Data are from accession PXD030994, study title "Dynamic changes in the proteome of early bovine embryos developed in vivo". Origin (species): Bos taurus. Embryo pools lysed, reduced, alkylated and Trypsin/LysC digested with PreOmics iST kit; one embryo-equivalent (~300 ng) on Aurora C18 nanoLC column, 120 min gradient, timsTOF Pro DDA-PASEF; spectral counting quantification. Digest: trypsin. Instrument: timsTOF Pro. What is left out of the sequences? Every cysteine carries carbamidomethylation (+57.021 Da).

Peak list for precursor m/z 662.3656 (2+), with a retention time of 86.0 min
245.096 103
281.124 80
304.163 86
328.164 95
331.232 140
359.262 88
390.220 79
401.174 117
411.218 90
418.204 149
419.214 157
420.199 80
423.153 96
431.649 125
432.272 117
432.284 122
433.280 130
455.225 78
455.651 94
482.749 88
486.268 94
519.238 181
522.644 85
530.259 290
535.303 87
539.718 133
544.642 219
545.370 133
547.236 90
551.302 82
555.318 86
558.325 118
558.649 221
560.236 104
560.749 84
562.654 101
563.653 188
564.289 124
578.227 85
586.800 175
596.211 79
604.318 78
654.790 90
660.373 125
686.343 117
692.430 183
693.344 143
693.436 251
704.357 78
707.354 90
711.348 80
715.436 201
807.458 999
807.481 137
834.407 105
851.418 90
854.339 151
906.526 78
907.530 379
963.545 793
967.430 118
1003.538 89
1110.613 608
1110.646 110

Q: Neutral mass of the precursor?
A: The m/z less the proton mass (1.00728), all multiplied by 2, is 1322.717 Da.

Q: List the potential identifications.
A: VNFGVDFLTAIK (0.99)

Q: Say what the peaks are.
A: int(FGV) at 304.16, y(3) at 331.23, b(4) at 418.20, y(4) at 432.28, y(11)-NH3^2+ at 604.32, y(6) at 692.43, y(7) at 807.46, y(8) at 906.53, y(9) at 963.55, y(10) at 1110.61

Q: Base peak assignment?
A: m/z: 807.458 | Ion: y(7) | Description: the last 7 residues (DFLTAIK), charge 1+

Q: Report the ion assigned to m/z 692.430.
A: For m/z 692.430, the assignment is y(6): the last 6 residues (FLTAIK), charge 1+.

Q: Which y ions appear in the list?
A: y3, y4, y6, y7, y8, y9 and y10.